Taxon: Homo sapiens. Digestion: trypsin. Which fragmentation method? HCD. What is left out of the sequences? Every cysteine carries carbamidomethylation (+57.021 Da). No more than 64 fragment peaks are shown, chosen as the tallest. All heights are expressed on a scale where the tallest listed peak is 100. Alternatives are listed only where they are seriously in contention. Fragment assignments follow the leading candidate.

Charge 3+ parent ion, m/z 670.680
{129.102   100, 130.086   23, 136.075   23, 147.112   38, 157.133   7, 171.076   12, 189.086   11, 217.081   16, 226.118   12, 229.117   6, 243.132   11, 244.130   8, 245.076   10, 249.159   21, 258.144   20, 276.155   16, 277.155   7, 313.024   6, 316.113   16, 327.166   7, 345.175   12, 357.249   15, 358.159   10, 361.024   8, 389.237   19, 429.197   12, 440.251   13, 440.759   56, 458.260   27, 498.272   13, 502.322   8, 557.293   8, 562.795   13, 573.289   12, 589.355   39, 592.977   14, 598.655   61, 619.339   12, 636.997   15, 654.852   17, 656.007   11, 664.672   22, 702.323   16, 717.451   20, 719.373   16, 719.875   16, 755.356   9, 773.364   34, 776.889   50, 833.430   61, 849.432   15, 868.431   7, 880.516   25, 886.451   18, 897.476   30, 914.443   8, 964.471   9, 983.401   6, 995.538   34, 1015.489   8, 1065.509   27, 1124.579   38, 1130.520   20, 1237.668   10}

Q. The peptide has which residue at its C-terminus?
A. That is lysine (K).

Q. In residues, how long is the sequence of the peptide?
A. 17 residues.

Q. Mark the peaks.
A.
| m/z | ion |
|---|---|
| 147.11 | y1 |
| 276.16 | y2 |
| 389.24 | y3 |
| 502.32 | y4 |
| 589.36 | y5 |
| 717.45 | y6 |
| 880.52 | y7 |
| 440.76 | y7++ |
| 995.54 | y8 |
| 498.27 | y8++ |
| 1124.58 | y9 |
| 562.80 | y9++ |
| 1237.67 | y10 |
| 619.34 | y10++ |
| 654.85 | y11++ |
| 719.37 | y12++ |
| 776.89 | y13++ |
| 833.43 | y14++ |
| 897.48 | y15++ |
| 598.66 | y15+++ |
| 637.00 | y16+++ |
| 217.08 | b2 |
| 345.18 | b3 |
| 458.26 | b4 |
| 573.29 | b5 |
| 702.32 | b6 |
| 773.36 | b7 |
| 886.45 | b8 |
| 1015.49 | b9 |
| 1130.52 | b10 |
| 129.10 | y1-H2O |
| 130.09 | y1-NH3 |
| 258.14 | y2-H2O |
| 327.17 | b3-H2O |
| 440.25 | b4-H2O |
| 755.36 | b7-H2O |
| 868.43 | b8-H2O |
| 189.09 | a2 |
| 664.67 | parent-H2O+++ |
| 229.12 | int LD |
| 243.13 | int LE |
| 244.13 | int DK |
| 245.08 | int DE |
| 316.11 | int DEA |
| 358.16 | int LDE |
| 429.20 | int LDEA |
| 136.08 | Y immonium |
| 719.88 | y12++ M+1 |

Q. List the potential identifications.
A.
* TDKLDEALEDYKSILEK | 99%